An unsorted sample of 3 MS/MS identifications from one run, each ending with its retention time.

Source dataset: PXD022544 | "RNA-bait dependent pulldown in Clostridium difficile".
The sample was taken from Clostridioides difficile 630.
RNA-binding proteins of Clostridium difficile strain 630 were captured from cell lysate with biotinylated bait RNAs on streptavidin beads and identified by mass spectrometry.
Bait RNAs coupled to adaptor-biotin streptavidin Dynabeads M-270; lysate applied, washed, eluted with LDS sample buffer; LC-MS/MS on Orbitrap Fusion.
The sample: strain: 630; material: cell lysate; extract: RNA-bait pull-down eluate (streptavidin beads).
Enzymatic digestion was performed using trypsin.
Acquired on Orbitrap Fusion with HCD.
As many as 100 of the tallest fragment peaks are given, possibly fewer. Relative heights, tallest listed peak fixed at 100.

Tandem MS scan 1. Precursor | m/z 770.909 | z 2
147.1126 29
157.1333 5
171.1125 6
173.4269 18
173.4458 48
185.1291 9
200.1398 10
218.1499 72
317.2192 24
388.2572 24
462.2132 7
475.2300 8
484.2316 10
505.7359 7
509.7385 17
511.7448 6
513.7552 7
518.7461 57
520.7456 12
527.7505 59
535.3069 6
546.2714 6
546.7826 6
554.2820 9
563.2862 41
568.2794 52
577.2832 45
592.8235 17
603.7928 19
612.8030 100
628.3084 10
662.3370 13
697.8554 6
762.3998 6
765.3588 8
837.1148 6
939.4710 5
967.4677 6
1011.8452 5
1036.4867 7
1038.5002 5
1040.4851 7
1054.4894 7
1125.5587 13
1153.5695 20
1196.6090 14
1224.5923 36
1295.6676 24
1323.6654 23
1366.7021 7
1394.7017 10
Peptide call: LAGDDRHTTSVAVAK
Est. probability: 0.99
Labelled peaks: y1 (147.1126) | a2 (157.1333) | internal VA (171.1125) | b2 (185.1291) | y2-H2O (200.1398) | y2 (218.1499) | y3 (317.2192) | y4 (388.2572) | b9-H2O^2+ (475.2300) | b9^2+ (484.2316) | b10-H2O^2+ (518.7461) | b10^2+ (527.7505) | y10^2+ (535.3069) | b11-H2O^2+ (568.2794) | b11^2+ (577.2832) | y11^2+ (592.8235) | b12-H2O^2+ (603.7928) | b12^2+ (612.8030) | b6 (628.3084) | b13^2+ (662.3370) | b14^2+ (697.8554) | prec-NH3^2+ (762.3998) | b7 (765.3588) | a9 (939.4710) | b9 (967.4677) | b10-H2O (1036.4867) | b10 (1054.4894) | a11 (1125.5587) | b11 (1153.5695) | a12 (1196.6090) | b12 (1224.5923) | a13 (1295.6676) | b13 (1323.6654) | a14 (1366.7021) | b14 (1394.7017)
Elution time: 17.2 minutes

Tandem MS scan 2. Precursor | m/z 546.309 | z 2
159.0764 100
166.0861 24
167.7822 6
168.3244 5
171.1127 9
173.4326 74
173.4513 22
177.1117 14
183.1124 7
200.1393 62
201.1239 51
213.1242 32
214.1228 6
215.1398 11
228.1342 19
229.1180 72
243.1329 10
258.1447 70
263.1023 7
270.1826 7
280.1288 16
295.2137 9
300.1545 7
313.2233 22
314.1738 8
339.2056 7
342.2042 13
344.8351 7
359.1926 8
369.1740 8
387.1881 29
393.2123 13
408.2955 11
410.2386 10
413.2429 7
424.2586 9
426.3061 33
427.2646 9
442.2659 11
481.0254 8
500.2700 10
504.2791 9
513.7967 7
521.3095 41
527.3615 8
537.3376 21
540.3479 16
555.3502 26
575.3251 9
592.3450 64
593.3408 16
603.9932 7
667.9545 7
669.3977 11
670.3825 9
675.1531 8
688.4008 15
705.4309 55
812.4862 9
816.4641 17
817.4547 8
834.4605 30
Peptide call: SAVEIAKLNF
Est. probability: 0.99
Labelled peaks: b2 (159.0764) | y1 (166.0861) | internal AV (171.1127) | internal AK (200.1393) | internal VE-CO (201.1239) | internal EI-CO (215.1398) | internal LN (228.1342) | internal VE (229.1180) | internal EI (243.1329) | b3 (258.1447) | y2-NH3 (263.1023) | y2 (280.1288) | internal AVE (300.1545) | internal IAK (313.2233) | internal VEI (342.2042) | a4 (359.1926) | b4-H2O (369.1740) | b4 (387.1881) | y3 (393.2123) | internal IAKL (426.3061) | internal AKLN (427.2646) | internal EIAK (442.2659) | b5 (500.2700) | y4-NH3 (504.2791) | y4 (521.3095) | y5 (592.3450) | y6-NH3 (688.4008) | y6 (705.4309) | b8 (812.4862) | y7-H2O (816.4641)
Elution time: 31.5 minutes

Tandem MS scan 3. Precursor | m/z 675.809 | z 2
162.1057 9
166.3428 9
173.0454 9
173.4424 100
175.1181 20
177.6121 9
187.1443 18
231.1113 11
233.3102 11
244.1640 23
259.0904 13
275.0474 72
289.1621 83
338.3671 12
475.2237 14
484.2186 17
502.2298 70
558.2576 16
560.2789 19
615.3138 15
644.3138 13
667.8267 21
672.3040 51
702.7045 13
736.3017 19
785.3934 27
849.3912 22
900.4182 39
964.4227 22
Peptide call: [-17.0265]-QFKDINM[+15.9949]ADNR
Est. probability: 0.99
Labelled peaks: y1 (175.1181) | a2 (231.1113) | y2 (289.1621) | y4 (475.2237) | b4-H2O (484.2186) | b4 (502.2298) | b5 (615.3138) | y6-CH4SO (672.3040) | y6 (736.3017) | y7-CH4SO (785.3934) | y7 (849.3912) | y8-CH4SO (900.4182) | y8 (964.4227)
Elution time: 24.0 minutes